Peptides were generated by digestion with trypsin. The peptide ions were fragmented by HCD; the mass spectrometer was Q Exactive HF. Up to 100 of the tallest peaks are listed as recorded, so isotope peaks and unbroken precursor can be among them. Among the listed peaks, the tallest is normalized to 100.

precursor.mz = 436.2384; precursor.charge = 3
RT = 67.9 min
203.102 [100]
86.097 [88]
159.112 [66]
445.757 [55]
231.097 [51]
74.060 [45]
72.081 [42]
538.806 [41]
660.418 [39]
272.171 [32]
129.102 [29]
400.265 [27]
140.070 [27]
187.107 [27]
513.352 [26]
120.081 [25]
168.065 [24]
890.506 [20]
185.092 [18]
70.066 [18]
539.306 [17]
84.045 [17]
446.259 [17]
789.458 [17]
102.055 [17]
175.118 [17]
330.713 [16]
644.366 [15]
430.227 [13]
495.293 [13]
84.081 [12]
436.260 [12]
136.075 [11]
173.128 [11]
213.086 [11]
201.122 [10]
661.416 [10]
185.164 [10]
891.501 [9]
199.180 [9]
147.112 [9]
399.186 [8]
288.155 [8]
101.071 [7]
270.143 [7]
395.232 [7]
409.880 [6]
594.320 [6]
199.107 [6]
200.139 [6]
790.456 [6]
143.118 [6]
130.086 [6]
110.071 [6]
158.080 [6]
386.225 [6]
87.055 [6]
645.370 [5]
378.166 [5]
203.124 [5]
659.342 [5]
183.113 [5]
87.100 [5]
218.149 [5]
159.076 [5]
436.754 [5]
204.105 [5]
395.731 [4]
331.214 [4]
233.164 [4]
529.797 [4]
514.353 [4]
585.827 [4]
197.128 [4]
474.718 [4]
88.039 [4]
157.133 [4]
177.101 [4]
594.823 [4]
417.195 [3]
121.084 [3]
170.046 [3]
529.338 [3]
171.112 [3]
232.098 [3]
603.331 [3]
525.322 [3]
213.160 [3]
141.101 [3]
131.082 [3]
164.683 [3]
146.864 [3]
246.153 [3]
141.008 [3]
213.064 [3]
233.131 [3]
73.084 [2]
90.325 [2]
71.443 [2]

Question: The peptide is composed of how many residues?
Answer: 11 residues in total.

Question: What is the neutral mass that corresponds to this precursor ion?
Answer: A neutral mass of 1305.693 Da follows from (m/z − 1.00728) × 3.

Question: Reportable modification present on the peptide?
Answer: No.

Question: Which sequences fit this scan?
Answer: TESVTEFLKPR
How sure: 99%

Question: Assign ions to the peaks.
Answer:
m/z 70.066: P immonium
m/z 72.081: V immonium
m/z 73.084: V immonium 13C
m/z 74.060: a1
m/z 84.045: E-H2O immonium
m/z 84.081: K-NH3 immonium
m/z 86.097: L/I immonium
m/z 87.100: L/I immonium 13C
m/z 102.055: E immonium
m/z 120.081: F immonium
m/z 121.084: F immonium 13C
m/z 159.112: SV-CO internal
m/z 173.128: VT-CO internal
m/z 175.118: y1
m/z 183.113: VT-H2O internal
m/z 187.107: SV internal
m/z 201.122: VT internal
m/z 203.102: a2
m/z 204.105: a2 13C
m/z 213.086: b2-H2O
m/z 231.097: b2
m/z 232.098: b2 13C
m/z 270.143: SVT-H2O internal
m/z 272.171: y2
m/z 288.155: SVT internal
m/z 330.713: y5 2+
m/z 331.214: y5 2+ 13C
m/z 378.166: TEF internal
m/z 386.225: y6-H2O 2+
m/z 395.232: y6 2+
m/z 395.731: y6 2+ 13C
m/z 399.186: b4-H2O
m/z 400.265: y3
m/z 417.195: b4
m/z 445.757: y7 2+
m/z 446.259: y7 2+ 13C
m/z 495.293: y8 2+
m/z 513.352: y4
m/z 514.353: y4 13C
m/z 529.797: y9-H2O 2+
m/z 538.806: y9 2+
m/z 539.306: y9 2+ 13C
m/z 594.320: y10-H2O 2+
m/z 594.823: y10-H2O 2+ 13C
m/z 603.331: y10 2+
m/z 660.418: y5
m/z 661.416: y5 13C
m/z 789.458: y6
m/z 790.456: y6 13C
m/z 890.506: y7

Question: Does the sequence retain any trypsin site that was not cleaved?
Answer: There are none.

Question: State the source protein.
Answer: DNA-directed RNA polymerase subunit alpha (rpoA, A0A9E4N5K0, Candidatus Thiodiazotropha), residues 2 to 12.

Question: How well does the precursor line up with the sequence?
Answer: The deviation from the calculated m/z of 436.2382 is +0.4 ppm.

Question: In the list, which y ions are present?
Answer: y1, y2, y3, y4, y5, y6, y7, y8, y9 and y10.